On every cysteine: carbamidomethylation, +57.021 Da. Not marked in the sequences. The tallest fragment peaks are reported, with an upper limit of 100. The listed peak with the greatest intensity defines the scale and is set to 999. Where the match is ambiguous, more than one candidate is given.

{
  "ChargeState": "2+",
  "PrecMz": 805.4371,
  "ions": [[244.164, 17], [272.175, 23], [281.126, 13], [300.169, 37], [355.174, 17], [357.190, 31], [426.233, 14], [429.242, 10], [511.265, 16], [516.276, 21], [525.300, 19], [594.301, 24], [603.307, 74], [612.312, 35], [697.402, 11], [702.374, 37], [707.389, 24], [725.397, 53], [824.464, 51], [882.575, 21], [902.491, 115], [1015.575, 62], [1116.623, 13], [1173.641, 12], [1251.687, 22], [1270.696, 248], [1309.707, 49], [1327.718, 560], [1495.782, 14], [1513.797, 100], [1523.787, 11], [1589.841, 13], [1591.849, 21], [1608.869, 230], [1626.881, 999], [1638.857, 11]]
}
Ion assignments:
mz,ion
882.575,y8
Proposed sequence: GNENANGAPAITLLVR, 60%; else TTRHHGLVDRVYR, 20%
Another sequence also explains some of the peaks.
Neutral mass: 1608.860 Da

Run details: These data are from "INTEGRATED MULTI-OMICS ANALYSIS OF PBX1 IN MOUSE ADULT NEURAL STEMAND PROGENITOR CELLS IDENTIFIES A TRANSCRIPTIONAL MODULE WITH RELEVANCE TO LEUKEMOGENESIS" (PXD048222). Species sampled: Mus musculus. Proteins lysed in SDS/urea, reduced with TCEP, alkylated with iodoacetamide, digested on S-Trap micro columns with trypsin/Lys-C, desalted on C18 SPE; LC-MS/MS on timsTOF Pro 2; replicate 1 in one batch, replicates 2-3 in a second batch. Enzymatic digestion was performed using trypsin. Measured on timsTOF Pro 2. Where isotope peaks gave a fragment's charge, it was converted to its singly charged m/z.